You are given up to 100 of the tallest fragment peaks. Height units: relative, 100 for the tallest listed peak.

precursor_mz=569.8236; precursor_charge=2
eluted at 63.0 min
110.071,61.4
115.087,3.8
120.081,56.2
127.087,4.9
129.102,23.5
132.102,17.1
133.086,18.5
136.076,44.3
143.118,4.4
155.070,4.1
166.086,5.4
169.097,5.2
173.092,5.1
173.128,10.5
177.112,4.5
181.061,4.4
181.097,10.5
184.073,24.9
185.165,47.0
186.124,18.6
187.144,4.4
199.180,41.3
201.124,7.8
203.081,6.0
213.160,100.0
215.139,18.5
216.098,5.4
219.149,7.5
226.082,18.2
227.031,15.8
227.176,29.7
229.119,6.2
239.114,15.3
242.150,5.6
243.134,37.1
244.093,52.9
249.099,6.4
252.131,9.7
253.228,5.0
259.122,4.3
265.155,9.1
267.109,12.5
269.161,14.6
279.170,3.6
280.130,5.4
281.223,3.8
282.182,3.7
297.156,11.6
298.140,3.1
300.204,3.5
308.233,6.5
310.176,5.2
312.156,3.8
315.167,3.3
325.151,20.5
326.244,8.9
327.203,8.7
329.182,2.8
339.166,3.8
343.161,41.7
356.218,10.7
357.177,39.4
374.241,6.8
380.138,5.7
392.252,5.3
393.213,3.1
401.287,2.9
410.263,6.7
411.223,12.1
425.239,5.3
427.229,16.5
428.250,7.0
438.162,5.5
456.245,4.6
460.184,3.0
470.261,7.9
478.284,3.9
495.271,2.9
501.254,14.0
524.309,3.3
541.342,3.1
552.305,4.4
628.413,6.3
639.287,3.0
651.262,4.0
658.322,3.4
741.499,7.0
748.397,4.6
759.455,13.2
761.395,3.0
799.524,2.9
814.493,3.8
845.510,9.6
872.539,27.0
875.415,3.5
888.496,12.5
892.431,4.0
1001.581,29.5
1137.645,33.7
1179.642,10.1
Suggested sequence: HEMLQVLRL
Est. probability: 99%
Lower-ranked matches: none close
Modified residues: none
Formula: C50H87N15O13S
Theoretical neutral mass: 1137.6328 Da
Error: -0.2 ppm
Matched intensity: 15%
Protein match: Calcineurin B homologous protein 2 (CHP2, O43745)
Residues: 134-142
Taxon: Homo sapiens
Explained peaks: 110.07 -> immonium H | 132.10 -> y1 | 239.11 -> a2 | 249.10 -> b2-18 | 267.11 -> b2 | 380.14 -> b3-18 | 401.29 -> y3 | 495.27 -> b8-18^2+ | 628.41 -> y5 | 639.29 -> b5 | 741.50 -> y6 | 872.54 -> y7 | 1001.58 -> y8

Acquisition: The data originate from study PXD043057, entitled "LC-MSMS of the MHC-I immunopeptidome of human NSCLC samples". The material is from Homo sapiens. The sample: material: lung tumor tissue; clinical group: non-small cell lung carcinoma; extract: MHC class I immunoprecipitation (W6/32), eluted peptides. Note that the peptides were measured with no protease digestion. The measurements were made on orbitrap.